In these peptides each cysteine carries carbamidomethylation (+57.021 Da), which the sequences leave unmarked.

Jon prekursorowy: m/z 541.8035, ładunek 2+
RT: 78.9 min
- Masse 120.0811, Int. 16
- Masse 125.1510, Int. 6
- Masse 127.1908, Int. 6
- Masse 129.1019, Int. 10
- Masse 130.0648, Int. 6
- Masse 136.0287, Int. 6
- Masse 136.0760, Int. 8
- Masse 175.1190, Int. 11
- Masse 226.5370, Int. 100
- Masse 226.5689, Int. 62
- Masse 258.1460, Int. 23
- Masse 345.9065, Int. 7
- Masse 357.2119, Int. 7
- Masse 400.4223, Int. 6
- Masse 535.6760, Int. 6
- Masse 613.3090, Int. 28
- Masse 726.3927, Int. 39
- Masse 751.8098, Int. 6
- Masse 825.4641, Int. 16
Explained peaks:
- imm(F), 120.0811
- y1, 175.1190
- b3, 258.1460
- b4, 357.2119
- y5, 613.3090
- y6, 726.3927
- y7, 825.4641
Ranked matches:
- SGLVIFFGSR, probability 90%
Modifications: none; Theoretical neutral mass: 1081.5920 Da; Precursor error: +0.4 ppm; Intensity explained: 38%; Bonds covered: 4 of 9; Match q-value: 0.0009; Residues whose order the peaks leave open: S1-L3, F6-S9

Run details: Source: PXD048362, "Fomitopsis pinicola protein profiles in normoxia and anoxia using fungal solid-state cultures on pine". Species: Fomitopsis pinicola. Digest: trypsin. Run on Orbitrap Exploris 480.